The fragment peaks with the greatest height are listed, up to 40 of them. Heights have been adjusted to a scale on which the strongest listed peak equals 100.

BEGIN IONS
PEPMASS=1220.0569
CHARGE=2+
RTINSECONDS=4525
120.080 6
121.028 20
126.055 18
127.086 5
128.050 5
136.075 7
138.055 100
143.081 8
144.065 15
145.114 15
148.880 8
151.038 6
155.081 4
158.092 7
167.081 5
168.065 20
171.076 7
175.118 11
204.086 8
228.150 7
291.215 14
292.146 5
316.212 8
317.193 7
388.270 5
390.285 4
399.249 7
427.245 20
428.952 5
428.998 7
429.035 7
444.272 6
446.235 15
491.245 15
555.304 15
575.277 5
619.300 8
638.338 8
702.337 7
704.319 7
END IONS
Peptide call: (+144.10)-M(+15.99)AQQM(+15.99)LDLEEQLEEEEAAR
Confidence in the match: 0.90
Other contenders: none
Mods: an iTRAQ 4-plex tag on the N-terminus, oxidation on M1 and oxidation on M5; Elemental formula: C96[13C]3H163N26[15N]O40S2; Monoisotopic mass: 2438.1063 Da; From protein: Myosin-11 (MYH11, P35749); Location: 948-966; Organism: Homo sapiens; Observed mass: 2438.099 Da
Fragment matches: 175.118 = y1 +R; 317.193 = y3 +AA; 446.235 = y4 +E; 575.277 = y5 +E; 704.319 = y6 +E; 292.146 = b1 +(+144.10)-M(+15.99); 491.245 = b3 +AQ; 619.300 = b4 +Q; 158.092 = y1-NH3; 427.245 = b3-CH4SO; 555.304 = b4-CH4SO; 702.337 = b5-CH4SO

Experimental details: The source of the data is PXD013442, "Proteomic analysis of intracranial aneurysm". Biological source: Homo sapiens. Recorded for this sample: material: brain vessel tissue; groups in itraq mix: control and three intracranial aneurysm subgroups (pooled). Digestion was done with trypsin. The peptide ions were fragmented by HCD; the mass spectrometer was LTQ Orbitrap.